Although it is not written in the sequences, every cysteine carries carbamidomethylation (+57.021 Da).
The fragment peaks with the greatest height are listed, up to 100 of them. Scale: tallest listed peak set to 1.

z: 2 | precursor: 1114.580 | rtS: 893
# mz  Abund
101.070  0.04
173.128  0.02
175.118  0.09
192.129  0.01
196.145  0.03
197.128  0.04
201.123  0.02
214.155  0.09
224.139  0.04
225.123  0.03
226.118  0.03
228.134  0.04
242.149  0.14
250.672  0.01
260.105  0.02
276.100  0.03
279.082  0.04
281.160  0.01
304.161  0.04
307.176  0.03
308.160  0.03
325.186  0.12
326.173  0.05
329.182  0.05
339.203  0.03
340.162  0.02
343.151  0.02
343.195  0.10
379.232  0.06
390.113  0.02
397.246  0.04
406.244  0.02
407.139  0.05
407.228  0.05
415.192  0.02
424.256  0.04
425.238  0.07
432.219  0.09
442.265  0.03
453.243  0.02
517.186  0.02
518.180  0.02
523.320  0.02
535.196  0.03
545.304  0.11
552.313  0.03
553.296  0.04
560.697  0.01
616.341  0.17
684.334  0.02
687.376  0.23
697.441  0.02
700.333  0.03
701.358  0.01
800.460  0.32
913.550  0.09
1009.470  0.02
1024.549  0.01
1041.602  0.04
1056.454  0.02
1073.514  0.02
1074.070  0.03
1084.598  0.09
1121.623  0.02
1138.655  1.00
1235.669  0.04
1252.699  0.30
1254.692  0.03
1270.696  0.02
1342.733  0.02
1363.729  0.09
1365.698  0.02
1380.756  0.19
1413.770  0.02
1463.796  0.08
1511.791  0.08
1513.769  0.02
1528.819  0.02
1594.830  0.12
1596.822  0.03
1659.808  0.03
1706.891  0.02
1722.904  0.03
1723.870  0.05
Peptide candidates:
  QLTVQM(+15.99)MQNPQILAALQER | 0.90
  QLTVQMM(+15.99)QNPQILAALQER | 0.10
Too few site-determining ions to place the modification firmly.
Chemical formula: C94H162N28O30S2
Calculated monoisotopic mass: 2227.1453 Da
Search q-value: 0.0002
Labelled peaks, taking the likeliest candidate: a1 = 101.070 | int(TV-CO) = 173.128 | y1 = 175.118 | int(TV) = 201.123 | a2 = 214.155 | b2-H2O = 224.139 | b2-NH3 = 225.123 | int(PQ) = 226.118 | int(VQ) = 228.134 | b2 = 242.149 | int(MQ) = 260.105 | int(QM(+15.99)) = 276.100 | int(M(+15.99)M) = 279.082 | y2 = 304.161 | b3-H2O = 325.186 | b3-NH3 = 326.173 | int(TVQ) = 329.182 | int(PQI) = 339.203 | int(QNP) = 340.162 | b3 = 343.195 | int(QM(+15.99)M) = 407.139 | y3-NH3 = 415.192 | b4-H2O = 424.256 | b4-NH3 = 425.238 | y3 = 432.219 | b4 = 442.265 | int(NPQI) = 453.243 | int(PQILA) = 523.320 | int(QM(+15.99)MQ) = 535.196 | y4 = 545.304 | b5-H2O = 552.313 | b5-NH3 = 553.296 | y5 = 616.341 | y6 = 687.376 | b6-NH3 = 700.333 | y7 = 800.460 | y8 = 913.550 | y9 = 1041.602 | y10-NH3 = 1121.623 | y10 = 1138.655 | y11-NH3 = 1235.669 | y11 = 1252.699 | y12-NH3 = 1363.729 | y12 = 1380.756 | y13 = 1511.791 | y14-CH4SO = 1594.830

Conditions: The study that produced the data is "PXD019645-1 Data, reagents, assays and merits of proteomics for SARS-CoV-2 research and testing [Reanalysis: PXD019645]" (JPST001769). Digested with trypsin. Spectra were acquired on Orbitrap Fusion Lumos.